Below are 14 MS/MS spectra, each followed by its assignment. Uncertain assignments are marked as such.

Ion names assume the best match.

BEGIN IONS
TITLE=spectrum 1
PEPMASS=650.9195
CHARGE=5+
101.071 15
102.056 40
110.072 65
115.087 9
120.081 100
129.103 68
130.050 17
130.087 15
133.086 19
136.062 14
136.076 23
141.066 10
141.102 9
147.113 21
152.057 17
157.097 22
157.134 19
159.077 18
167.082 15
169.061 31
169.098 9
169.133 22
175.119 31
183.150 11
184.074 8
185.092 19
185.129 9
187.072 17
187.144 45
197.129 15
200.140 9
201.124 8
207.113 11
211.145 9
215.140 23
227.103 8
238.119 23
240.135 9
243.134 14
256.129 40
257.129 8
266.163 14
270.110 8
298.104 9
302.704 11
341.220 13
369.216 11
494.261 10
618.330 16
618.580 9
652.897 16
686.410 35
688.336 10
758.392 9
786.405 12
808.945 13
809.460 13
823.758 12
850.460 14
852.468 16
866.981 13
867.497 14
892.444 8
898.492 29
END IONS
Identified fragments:
  147.113 y1 +K
  686.410 y6
  898.492 y8 +PD
  187.072 b2 +EG
  129.103 y1-H2O
  130.087 y1-NH3
  169.061 b2-H2O
  298.104 b3-H2O
  102.056 a1
  159.077 a2
  110.072 Imm-H
Peptide: EGEPS(+79.97)ALPVSSHGGSTKGDTIHKPDPLSLEK
Confidence: 35%
Other contenders: EGEPSALPVSS(+79.97)HGGSTKGDTIHKPDPLSLEK - 5%; EGEPSALPVS(+79.97)SHGGSTKGDTIHKPDPLSLEK - 5%; EGEPSALPVSSHGGS(+79.97)TKGDTIHKPDPLSLEK - 5%
The site of the modification is ambiguous.

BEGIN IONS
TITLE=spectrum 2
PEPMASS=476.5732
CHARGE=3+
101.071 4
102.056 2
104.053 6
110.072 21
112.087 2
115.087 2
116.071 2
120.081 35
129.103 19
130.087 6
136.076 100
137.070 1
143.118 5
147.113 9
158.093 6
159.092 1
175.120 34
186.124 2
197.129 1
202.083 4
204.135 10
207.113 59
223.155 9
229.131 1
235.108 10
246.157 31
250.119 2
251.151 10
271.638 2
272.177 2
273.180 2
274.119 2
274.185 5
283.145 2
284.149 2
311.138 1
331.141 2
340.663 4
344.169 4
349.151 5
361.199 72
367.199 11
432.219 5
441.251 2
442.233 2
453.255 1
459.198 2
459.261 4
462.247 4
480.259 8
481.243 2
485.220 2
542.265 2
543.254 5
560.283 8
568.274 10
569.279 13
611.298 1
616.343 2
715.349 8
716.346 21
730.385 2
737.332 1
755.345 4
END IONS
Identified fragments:
  175.120 y1 +R
  246.157 y2 +A
  432.219 y4 +AD
  560.283 y5 +Q
  730.385 y7 +GL
  251.151 b2 +HI
  480.259 b5 +GTA
  611.298 b6 +M
  755.345 b8 +SG
  158.093 y1-NH3
  229.131 y2-NH3
  542.265 y5-H2O
  543.254 y5-NH3
  271.638 y5-H2O++
  462.247 b5-H2O
  340.663 b7-H2O++
  737.332 b8-H2O
  223.155 a2
  101.071 Imm-Q
  104.053 Imm-M
  110.072 Imm-H
  112.087 Imm-R-NH3
Peptide: HIGTAMSGLQADAR
Confidence: 99%
Other contenders: nothing close
PTMs: none; Formula: C58H98N20O20S; Theoretical neutral mass: 1426.6987 Da; Precursor error: -0.6 ppm; Cleavages seen: 9 of 13

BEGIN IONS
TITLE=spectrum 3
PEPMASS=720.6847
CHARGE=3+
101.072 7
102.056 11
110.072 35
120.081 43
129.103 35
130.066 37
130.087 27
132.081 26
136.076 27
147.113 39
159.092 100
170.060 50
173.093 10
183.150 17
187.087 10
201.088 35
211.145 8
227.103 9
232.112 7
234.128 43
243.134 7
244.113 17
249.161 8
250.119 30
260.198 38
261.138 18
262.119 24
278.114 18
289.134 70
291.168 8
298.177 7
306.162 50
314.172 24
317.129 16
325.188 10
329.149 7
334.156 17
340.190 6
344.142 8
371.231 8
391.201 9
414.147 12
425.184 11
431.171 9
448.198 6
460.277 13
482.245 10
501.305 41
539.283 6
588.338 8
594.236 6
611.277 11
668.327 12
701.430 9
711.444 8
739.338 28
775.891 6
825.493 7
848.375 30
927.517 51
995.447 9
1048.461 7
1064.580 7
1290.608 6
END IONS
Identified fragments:
  147.113 y1 +K
  260.198 y2 +I
  460.277 y4 +AE
  588.338 y5 +Q
  701.430 y6 +I
  927.517 y8 +PE
  1064.580 y9 +H
  334.156 b2 +WF
  448.198 b3 +N
  129.103 y1-H2O
  130.087 y1-NH3
  371.231 y3-H2O
  431.171 b3-NH3
  594.236 b4-NH3
  306.162 a2
  314.172 int. AEI
  329.149 int. QAE
  340.190 int. PEI
  391.201 int. NYI
  425.184 int. FNY
  539.283 int. PEIQA
  668.327 int. PEIQAE
  101.072 Imm-Q
  102.056 Imm-E
  110.072 Imm-H
  120.081 Imm-F
  136.076 Imm-Y
  159.092 Imm-W
Peptide: WFNYIEENHPEIQAEIK
Confidence: 99%
Other contenders: nothing close
PTMs: none; Formula: C100H142N24O30; Theoretical neutral mass: 2159.0324 Da; Precursor error: -0.0 ppm; Cleavages seen: 9 of 16

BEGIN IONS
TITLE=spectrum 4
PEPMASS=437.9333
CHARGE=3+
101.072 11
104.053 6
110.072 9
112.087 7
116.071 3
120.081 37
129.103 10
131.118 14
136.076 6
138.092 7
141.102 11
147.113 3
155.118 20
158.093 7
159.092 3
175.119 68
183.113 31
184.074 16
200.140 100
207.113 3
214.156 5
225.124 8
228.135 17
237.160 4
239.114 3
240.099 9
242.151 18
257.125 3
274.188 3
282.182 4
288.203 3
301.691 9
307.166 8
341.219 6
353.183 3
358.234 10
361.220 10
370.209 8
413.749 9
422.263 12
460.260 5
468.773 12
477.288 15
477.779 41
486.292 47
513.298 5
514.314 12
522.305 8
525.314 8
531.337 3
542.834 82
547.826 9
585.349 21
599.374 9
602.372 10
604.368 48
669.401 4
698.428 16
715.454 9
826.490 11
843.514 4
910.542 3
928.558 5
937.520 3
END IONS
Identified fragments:
  175.119 y1 +R
  531.337 y4 +SLR
  602.372 y5 +A
  301.691 y5++
  715.454 y6 +L
  358.234 y6++
  843.514 y7 +Q
  422.263 y7++
  486.292 y8++ +Q
  542.834 y9++ +L
  599.374 y10++ +L
  228.135 b2 +NL
  341.219 b3 +L
  158.093 y1-NH3
  514.314 y4-NH3
  585.349 y5-NH3
  698.428 y6-NH3
  826.490 y7-NH3
  413.749 y7-NH3++
  477.288 y8-H2O++
  477.779 y8-NH3++
  200.140 a2
  214.156 int. LQ-CO
  242.151 int. LQ
  257.125 int. QQ
  370.209 int. LQQ
  101.072 Imm-Q
  112.087 Imm-R-NH3
Peptide: NLLQQLASLRR
Confidence: 99%
Other contenders: nothing close
PTMs: none; Formula: C56H102N20O16; Theoretical neutral mass: 1310.7783 Da; Precursor error: -0.1 ppm; Cleavages seen: 8 of 10

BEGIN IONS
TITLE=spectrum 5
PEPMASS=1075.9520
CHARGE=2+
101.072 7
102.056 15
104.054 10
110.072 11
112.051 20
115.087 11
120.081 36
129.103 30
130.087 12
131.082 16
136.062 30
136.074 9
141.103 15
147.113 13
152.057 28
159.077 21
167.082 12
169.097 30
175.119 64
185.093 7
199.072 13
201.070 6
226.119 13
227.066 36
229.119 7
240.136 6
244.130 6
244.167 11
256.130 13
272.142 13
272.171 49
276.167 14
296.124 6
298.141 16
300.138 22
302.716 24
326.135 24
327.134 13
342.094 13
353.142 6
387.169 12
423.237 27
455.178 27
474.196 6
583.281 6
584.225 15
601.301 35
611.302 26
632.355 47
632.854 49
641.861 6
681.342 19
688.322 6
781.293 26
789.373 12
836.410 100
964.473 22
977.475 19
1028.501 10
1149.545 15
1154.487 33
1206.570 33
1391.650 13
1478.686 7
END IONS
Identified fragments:
  175.119 y1 +R
  276.167 y2 +T
  423.237 y3 +F
  611.302 y5 +GM
  836.410 y7 +PQ
  964.473 y8 +Q
  1149.545 y10 +GQ
  1206.570 y11 +G
  1391.650 y13 +GQ
  1478.686 y14 +S
  201.070 b2-H2O
  300.138 b3-H2O
  387.169 b4-H3PO4
  101.072 Imm-Q
  104.054 Imm-M
  120.081 Imm-F
Peptide: MSVS(+79.97)STSGQGGQQPQGMFTR
Confidence: 40%
Other contenders: MS(+79.97)VSSTSGQGGQQPQGMFTR - 30%; MSVSS(+79.97)TSGQGGQQPQGMFTR - 20%; MSVSST(+79.97)SGQGGQQPQGMFTR - 10%
The site of the modification is ambiguous.

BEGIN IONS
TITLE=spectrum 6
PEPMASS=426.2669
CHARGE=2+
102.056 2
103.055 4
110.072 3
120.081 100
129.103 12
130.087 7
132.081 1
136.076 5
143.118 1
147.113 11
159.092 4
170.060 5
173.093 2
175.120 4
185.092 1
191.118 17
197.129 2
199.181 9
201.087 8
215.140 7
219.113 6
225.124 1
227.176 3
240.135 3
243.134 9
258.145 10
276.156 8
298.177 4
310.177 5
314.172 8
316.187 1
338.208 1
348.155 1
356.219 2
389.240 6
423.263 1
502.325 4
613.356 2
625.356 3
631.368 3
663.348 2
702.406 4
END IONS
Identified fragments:
  147.113 y1 +K
  310.177 y2 +Y
  423.263 y3 +L
  625.356 y5 +TT
  227.176 b2 +LL
  129.103 y1-H2O
  130.087 y1-NH3
  199.181 a2
  136.076 Imm-Y
Peptide: LLTTLYK
Confidence: 90%
Other contenders: nothing close
PTMs: none; Formula: C41H70N8O11; Theoretical neutral mass: 850.5164 Da; Precursor error: +3.3 ppm; Cleavages seen: 4 of 6

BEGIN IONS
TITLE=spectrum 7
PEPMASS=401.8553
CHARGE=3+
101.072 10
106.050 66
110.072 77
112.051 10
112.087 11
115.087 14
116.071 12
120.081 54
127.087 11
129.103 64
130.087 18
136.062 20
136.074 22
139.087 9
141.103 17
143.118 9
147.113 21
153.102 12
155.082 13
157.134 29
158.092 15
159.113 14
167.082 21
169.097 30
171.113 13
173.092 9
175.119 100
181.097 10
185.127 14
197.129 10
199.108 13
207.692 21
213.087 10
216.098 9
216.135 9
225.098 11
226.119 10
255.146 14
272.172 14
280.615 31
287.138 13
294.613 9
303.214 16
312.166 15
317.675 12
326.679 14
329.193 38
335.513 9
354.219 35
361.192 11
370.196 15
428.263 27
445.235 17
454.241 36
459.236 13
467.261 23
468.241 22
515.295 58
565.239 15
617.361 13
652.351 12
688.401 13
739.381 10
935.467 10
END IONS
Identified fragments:
  175.119 y1 +R
  272.172 y2 +P
  329.193 y3 +G
  428.263 y4 +V
  515.295 y5 +S
  652.351 y6 +H
  326.679 y6++
  739.381 y7 +S
  370.196 y7++
  199.108 b2 +TP
  158.092 y1-NH3
  255.146 y2-NH3
  312.166 y3-NH3
  317.675 y6-H2O++
  361.192 y7-H2O++
  454.241 y9-H3PO4++
  181.097 b2-H2O
  171.113 a2
  110.072 Imm-H
  112.087 Imm-R-NH3
Peptide: TPS(+79.97)VSHSVGPR
Confidence: 90%
Other contenders: nothing close
PTMs: phosphorylation on S3; Formula: C47H79N16O19P; Theoretical neutral mass: 1202.5445 Da; Precursor error: -0.4 ppm; Cleavages seen: 8 of 10

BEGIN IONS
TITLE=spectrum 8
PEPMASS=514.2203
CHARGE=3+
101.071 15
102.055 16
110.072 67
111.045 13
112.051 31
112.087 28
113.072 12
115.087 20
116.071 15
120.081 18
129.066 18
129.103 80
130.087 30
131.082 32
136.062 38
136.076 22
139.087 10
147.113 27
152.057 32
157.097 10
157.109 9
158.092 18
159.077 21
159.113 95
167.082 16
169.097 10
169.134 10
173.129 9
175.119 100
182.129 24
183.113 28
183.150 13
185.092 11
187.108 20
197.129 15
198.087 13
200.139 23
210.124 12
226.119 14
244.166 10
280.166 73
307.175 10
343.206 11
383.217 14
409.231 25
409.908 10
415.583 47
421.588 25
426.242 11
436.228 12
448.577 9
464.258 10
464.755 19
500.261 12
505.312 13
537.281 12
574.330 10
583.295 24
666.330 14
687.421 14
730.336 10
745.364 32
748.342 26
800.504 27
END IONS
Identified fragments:
  175.119 y1 +R
  409.231 y3 +PH
  583.295 y5 +SS
  730.336 y6 +M(+15.99)
  159.077 b2 +SA
  157.109 y1-H2O
  158.092 y1-NH3
  666.330 y6-CH4SO
  131.082 a2
  110.072 Imm-H
  112.087 Imm-R-NH3
Peptide: SAS(+79.97)DGTVLM(+15.99)SSPHR
Confidence: 60%
Other contenders: SASDGT(+79.97)VLM(+15.99)SSPHR - 20%; S(+79.97)ASDGTVLM(+15.99)SSPHR - 10%
The site of the modification is ambiguous.

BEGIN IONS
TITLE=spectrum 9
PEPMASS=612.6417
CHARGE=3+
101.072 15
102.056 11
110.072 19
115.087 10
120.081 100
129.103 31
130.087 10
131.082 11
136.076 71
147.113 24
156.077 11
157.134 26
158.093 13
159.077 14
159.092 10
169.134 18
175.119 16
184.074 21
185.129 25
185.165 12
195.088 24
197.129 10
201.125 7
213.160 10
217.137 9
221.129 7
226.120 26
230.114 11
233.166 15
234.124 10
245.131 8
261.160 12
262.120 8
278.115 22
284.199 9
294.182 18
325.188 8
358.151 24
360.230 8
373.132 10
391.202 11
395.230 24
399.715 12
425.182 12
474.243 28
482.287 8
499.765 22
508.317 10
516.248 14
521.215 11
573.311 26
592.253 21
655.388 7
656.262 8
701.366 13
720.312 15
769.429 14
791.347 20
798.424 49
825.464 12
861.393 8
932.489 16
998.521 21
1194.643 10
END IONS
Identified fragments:
  147.113 y1 +K
  294.182 y2 +F
  395.230 y3 +T
  508.317 y4 +I
  655.388 y5 +F
  769.429 y6 +N
  932.489 y7 +Y
  195.088 b2 +GH
  358.151 b3 +Y
  521.215 b4 +Y
  592.253 b5 +A
  720.312 b6 +Q
  791.347 b7 +A
  129.103 y1-H2O
  130.087 y1-NH3
  425.182 int. YNF
  101.072 Imm-Q
  110.072 Imm-H
  120.081 Imm-F
  136.076 Imm-Y
Peptide: GHYYAQALYNFITFK
Confidence: 99%
Other contenders: nothing close
PTMs: none; Formula: C90H122N20O22; Theoretical neutral mass: 1834.9043 Da; Precursor error: -0.5 ppm; Cleavages seen: 13 of 14

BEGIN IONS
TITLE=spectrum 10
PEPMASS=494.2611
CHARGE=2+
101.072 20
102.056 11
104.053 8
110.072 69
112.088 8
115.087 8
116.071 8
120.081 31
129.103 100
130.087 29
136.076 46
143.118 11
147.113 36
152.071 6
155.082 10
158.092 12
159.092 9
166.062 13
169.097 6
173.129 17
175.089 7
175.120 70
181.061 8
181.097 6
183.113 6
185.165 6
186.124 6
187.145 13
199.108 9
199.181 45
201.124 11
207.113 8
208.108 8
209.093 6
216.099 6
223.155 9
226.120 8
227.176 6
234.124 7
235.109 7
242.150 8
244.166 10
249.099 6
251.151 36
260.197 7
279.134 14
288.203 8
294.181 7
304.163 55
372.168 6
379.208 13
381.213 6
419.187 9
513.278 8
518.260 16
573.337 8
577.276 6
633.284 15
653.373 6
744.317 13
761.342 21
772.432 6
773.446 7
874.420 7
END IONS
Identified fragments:
  175.120 y1 +R
  304.163 y2 +E
  419.187 y3 +D
  518.260 y4 +V
  633.284 y5 +D
  761.342 y6 +Q
  874.420 y7 +L
  227.176 b2 +LL
  158.092 y1-NH3
  744.317 y6-NH3
  372.168 y6-H2O++
  199.181 a2
  101.072 Imm-Q
  102.056 Imm-E
  112.088 Imm-R-NH3
Peptide: LLQDVDER
Confidence: 99%
Other contenders: nothing close
PTMs: none; Formula: C41H70N12O16; Theoretical neutral mass: 986.5033 Da; Precursor error: +4.4 ppm; Cleavages seen: 7 of 7

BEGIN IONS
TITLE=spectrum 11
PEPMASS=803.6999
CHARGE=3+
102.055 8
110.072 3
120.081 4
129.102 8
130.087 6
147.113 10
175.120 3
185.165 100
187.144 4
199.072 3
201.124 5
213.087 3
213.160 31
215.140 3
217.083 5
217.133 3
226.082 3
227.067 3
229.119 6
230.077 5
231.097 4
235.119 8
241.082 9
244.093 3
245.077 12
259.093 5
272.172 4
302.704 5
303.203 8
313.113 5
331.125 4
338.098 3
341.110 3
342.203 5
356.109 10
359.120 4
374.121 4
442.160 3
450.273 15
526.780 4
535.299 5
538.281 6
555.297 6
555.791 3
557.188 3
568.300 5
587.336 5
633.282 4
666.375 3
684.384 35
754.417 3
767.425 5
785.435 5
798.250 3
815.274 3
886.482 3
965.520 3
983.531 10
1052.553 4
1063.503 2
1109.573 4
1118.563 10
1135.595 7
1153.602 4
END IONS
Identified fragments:
  147.113 y1 +K
  303.203 y3 +GV
  450.273 y4 +F
  587.336 y5 +H
  684.384 y6 +P
  785.435 y7 +T
  886.482 y8 +T
  983.531 y9 +P
  213.160 b2 +LV
  342.203 b3 +E
  129.102 y1-H2O
  130.087 y1-NH3
  767.425 y7-H2O
  965.520 y9-H2O
  1052.553 y10-H3PO4
  526.780 y10-H3PO4++
  1153.602 y11-H3PO4
  185.165 a2
  187.144 int. TI-CO
  199.072 int. DT-H2O
  201.124 int. VE-CO
  215.140 int. TI
  217.083 int. DT
  226.082 int. EN-H2O
  227.067 int. ED-H2O
  229.119 int. VE
  230.077 int. ND
  231.097 int. EE-CO
  235.119 int. PH
  241.082 int. EE-H2O
  244.093 int. EN
  245.077 int. ED
  259.093 int. EE
  313.113 int. NDT-H2O
  331.125 int. NDT
  341.110 int. DEN-H2O
  356.109 int. EED-H2O
  359.120 int. DEN
  374.121 int. EED
  538.281 int. PHFGV
  102.055 Imm-E
  110.072 Imm-H
  120.081 Imm-F
Peptide: LVEEDENDTITS(+79.97)PTTPHFGVK
Confidence: 98%
Other contenders: nothing close
PTMs: phosphorylation on S12; Formula: C101H158N25O41P; Theoretical neutral mass: 2408.0785 Da; Precursor error: -0.2 ppm; Cleavages seen: 10 of 20

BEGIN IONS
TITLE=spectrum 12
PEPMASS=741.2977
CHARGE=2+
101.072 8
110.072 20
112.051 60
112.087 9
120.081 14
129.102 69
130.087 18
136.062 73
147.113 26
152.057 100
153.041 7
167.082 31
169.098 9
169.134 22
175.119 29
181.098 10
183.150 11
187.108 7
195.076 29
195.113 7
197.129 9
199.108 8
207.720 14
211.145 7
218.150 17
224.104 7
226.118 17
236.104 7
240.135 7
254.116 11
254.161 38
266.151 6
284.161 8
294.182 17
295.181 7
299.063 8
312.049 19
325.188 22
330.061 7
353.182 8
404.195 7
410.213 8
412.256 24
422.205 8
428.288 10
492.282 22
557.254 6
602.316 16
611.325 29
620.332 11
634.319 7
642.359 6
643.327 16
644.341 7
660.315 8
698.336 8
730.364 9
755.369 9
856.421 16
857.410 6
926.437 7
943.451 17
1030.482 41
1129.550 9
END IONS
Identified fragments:
  147.113 y1 +K
  294.182 y2 +F
  492.282 y4 +PT
  254.161 b2 +RP
  129.102 y1-H2O
  130.087 y1-NH3
  410.213 b4-H3PO4
  557.254 b5-H3PO4
  112.087 Imm-R-NH3
  120.081 Imm-F
Peptide: RPSS(+79.97)M(+15.99)PGT(+79.97)PTFK
Confidence: 50%
Other contenders: RPS(+79.97)SM(+15.99)PGT(+79.97)PTFK - 40%
The site of the modification is ambiguous.

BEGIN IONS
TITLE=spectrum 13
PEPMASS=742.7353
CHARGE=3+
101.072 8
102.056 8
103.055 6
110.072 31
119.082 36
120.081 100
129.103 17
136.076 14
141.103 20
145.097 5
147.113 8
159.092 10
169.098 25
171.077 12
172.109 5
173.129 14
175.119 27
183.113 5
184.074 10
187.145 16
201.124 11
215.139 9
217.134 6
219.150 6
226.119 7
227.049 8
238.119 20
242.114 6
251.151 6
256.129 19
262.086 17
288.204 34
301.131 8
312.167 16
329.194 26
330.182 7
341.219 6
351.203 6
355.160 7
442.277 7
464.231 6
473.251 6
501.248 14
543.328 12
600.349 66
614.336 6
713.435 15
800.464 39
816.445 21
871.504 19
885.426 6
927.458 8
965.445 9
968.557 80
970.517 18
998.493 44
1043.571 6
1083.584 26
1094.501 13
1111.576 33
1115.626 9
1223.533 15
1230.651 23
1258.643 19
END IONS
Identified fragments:
  175.119 y1 +R
  329.194 y3 +PG
  442.277 y4 +L
  543.328 y5 +T
  600.349 y6 +G
  713.435 y7 +I
  800.464 y8 +S
  871.504 y9 +A
  968.557 y10 +P
  1115.626 y11 +F
  927.458 b8
  464.231 b8++
  998.493 b9 +A
  1111.576 b10 +L
  1258.643 b11 +F
  312.167 y3-NH3
  1083.584 a10
  1230.651 a11
  141.103 int. PA-CO
  169.098 int. PA
  173.129 int. SI-CO
  183.113 int. SI-H2O
  187.145 int. TL-CO
  201.124 int. SI
  215.139 int. TL
  238.119 int. PAS-H2O
  256.129 int. PAS
  102.056 Imm-E
  120.081 Imm-F
Peptide: LLERDENGALFPASIGTLPGR
Confidence: 99%
Other contenders: nothing close
PTMs: none; Formula: C98H160N28O31; Theoretical neutral mass: 2225.1804 Da; Precursor error: +1.6 ppm; Cleavages seen: 12 of 20

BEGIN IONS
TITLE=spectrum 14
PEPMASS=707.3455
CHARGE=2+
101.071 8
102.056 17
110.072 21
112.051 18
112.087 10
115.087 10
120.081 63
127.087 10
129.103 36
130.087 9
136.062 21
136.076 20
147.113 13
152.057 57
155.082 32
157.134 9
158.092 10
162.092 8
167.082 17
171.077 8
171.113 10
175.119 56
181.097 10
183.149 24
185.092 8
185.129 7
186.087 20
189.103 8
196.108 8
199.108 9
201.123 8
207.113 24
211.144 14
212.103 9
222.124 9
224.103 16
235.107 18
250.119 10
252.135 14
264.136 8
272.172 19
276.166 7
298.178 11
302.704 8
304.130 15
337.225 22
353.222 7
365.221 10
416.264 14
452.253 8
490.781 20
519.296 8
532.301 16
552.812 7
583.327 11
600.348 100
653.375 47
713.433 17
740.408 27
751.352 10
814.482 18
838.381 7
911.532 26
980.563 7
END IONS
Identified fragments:
  175.119 y1 +R
  276.166 y2 +T
  600.348 y5 +PNL
  713.433 y6 +L
  814.482 y7 +T
  911.532 y8 +P
  235.107 b2 +FS
  158.092 y1-NH3
  583.327 y5-NH3
  980.563 y9-H3PO4
  490.781 y9-H3PO4++
  207.113 a2
  112.087 Imm-R-NH3
  120.081 Imm-F
Peptide: FSTS(+79.97)PTLPNLTR
Confidence: 98%
Other contenders: nothing close
PTMs: phosphorylation on S4; Formula: C59H97N16O22P; Theoretical neutral mass: 1412.6701 Da; Precursor error: +4.5 ppm; Cleavages seen: 7 of 11

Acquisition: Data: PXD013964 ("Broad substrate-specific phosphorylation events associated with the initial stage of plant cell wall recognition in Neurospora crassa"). Origin (species): Neurospora crassa. Enzyme used for proteolysis: trypsin. MS instrument: Q Exactive.